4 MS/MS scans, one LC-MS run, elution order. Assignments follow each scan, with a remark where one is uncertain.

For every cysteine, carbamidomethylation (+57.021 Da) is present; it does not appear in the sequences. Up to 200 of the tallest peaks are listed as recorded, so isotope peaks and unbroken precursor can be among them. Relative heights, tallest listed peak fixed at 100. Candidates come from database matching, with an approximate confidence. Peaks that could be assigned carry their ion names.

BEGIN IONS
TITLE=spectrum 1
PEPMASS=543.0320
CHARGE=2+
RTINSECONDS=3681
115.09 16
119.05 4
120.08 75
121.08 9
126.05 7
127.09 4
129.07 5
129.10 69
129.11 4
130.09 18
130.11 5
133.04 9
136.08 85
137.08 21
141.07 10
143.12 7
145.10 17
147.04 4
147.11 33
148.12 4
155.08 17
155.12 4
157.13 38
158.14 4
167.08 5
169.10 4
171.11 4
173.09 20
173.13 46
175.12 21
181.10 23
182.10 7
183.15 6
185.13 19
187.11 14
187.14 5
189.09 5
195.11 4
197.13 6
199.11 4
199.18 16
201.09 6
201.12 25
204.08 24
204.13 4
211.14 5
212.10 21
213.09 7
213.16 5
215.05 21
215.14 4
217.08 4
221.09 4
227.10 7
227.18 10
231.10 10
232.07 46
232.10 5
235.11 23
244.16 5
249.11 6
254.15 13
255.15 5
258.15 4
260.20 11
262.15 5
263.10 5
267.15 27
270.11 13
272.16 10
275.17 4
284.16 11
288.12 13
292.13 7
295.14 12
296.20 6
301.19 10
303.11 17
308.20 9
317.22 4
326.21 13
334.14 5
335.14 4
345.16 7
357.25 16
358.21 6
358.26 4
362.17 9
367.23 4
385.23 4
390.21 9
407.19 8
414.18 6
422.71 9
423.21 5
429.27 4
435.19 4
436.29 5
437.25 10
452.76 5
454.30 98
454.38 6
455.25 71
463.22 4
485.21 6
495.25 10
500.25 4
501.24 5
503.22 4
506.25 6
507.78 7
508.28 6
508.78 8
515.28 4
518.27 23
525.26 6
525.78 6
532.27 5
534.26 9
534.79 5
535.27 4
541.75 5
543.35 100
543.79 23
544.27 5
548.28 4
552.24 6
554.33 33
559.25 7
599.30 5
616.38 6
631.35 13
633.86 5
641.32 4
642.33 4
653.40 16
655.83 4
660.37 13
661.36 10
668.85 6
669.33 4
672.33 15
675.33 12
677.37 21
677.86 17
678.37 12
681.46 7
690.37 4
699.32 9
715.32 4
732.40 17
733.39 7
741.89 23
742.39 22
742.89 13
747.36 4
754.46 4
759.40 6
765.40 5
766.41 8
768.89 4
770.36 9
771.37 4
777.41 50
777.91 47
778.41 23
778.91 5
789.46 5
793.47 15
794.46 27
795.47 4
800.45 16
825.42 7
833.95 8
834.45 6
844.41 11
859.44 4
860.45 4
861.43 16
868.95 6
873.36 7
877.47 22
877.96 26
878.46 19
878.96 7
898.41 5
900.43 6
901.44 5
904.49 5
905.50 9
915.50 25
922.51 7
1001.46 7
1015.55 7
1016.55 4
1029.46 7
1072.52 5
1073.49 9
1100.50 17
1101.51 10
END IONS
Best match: unknown
Neutral mass: 1084.049 Da
Several fragments fit a peptide of similar m/z: KYEMFAQTLQQSR (3+, m/z 543.94): 175.12 (y1), 262.15 (y2), 390.21 (y3), 518.27 (y4), 631.35 (y5), 699.32 (b5), 732.40 (y6), 770.36 (b6), 898.41 (b7)

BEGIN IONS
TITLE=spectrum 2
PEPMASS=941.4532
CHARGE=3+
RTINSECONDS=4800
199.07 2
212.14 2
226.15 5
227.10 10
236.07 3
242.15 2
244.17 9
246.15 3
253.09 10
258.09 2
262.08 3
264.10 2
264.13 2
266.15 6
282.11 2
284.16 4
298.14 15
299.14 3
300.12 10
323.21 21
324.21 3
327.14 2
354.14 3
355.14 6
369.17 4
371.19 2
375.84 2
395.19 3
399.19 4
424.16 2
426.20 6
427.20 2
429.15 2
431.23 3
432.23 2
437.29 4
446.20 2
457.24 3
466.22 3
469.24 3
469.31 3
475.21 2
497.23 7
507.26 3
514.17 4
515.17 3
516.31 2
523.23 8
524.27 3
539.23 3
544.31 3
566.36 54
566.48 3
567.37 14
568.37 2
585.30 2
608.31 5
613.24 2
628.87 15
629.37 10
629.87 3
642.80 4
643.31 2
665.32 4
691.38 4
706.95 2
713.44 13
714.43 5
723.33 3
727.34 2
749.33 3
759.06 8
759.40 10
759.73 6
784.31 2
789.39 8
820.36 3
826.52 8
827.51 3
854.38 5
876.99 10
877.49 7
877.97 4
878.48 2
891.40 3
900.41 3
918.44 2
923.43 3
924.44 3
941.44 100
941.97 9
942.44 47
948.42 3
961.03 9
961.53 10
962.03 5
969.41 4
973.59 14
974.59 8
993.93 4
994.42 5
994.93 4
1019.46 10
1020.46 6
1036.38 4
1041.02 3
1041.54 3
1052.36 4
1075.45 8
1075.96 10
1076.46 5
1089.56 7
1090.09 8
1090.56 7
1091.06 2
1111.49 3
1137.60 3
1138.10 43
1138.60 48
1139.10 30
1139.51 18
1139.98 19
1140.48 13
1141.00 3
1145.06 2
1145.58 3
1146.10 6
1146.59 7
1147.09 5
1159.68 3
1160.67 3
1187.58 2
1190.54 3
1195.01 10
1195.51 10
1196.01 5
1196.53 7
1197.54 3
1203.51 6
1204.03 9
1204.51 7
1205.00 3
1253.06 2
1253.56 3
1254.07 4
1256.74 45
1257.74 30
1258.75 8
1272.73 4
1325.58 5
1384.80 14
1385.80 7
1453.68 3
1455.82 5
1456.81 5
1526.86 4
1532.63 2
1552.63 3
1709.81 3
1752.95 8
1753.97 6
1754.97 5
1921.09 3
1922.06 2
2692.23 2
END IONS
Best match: no confident match
Neutral mass: 2821.338 Da

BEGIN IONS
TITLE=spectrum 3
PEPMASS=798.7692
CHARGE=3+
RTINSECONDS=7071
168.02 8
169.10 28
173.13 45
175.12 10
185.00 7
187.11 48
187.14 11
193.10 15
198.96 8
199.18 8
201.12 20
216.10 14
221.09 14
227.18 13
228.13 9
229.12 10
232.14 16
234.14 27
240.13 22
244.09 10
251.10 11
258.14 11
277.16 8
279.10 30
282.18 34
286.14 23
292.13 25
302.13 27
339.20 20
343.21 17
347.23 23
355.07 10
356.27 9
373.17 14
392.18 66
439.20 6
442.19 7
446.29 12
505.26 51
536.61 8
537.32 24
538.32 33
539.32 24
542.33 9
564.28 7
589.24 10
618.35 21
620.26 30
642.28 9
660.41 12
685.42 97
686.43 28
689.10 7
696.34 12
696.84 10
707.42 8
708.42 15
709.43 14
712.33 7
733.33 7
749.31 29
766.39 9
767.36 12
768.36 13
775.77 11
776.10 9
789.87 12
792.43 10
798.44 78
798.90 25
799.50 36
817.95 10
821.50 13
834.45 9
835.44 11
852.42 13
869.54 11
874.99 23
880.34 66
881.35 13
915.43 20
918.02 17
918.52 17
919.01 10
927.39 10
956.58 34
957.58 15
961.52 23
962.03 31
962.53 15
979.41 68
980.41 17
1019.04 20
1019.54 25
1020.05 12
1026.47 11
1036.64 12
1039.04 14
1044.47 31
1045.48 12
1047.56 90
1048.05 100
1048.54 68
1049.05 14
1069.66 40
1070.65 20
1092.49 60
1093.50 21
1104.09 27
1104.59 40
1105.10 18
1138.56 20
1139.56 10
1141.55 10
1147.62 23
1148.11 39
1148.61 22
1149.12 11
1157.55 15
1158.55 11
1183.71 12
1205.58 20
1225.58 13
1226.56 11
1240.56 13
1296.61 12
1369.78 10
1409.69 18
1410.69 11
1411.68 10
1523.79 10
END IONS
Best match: no confident match
Neutral mass: 2393.286 Da

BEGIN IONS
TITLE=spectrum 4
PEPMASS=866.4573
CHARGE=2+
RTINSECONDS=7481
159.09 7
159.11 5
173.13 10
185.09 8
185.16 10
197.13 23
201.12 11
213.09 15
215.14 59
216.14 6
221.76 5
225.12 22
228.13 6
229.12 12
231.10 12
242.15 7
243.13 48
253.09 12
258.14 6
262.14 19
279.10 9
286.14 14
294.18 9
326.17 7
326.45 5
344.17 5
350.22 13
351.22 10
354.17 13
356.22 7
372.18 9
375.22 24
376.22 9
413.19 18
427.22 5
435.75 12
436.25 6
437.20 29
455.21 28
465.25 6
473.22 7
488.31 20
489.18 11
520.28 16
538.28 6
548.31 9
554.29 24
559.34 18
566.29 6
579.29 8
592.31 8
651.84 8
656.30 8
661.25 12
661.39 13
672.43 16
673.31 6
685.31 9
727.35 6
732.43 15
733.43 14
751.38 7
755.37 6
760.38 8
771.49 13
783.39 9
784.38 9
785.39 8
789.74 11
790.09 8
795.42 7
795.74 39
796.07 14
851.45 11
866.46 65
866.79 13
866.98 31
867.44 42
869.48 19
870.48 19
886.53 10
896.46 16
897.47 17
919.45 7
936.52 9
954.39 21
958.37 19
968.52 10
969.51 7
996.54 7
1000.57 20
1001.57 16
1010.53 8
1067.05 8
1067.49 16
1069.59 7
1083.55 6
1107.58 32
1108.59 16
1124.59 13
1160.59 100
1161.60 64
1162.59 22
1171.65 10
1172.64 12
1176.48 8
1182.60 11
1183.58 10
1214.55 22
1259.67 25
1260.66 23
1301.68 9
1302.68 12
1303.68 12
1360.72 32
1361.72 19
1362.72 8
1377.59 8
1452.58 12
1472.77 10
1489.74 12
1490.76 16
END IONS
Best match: unidentified
Neutral mass: 1730.900 Da
Several fragments fit a peptide of similar m/z: ELETVCNDVLALLDK (2+, m/z 866.44): 243.13 (b2), 262.14 (y2), 372.18 (b3), 375.22 (y3), 488.31 (y4), 559.34 (y5), 672.43 (y6), 771.49 (y7), 886.53 (y8), 1000.57 (y9), 1160.59 (y10), 1259.67 (y11), 1360.72 (y12)

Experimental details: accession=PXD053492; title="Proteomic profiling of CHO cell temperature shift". This sample is of Cricetulus griseus origin. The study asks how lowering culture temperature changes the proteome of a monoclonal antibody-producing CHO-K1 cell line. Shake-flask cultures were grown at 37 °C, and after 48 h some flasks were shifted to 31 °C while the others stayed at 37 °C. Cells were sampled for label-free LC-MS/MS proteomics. Enzyme used for proteolysis: trypsin. Acquisition details: instrument Orbitrap Eclipse, fragmentation HCD.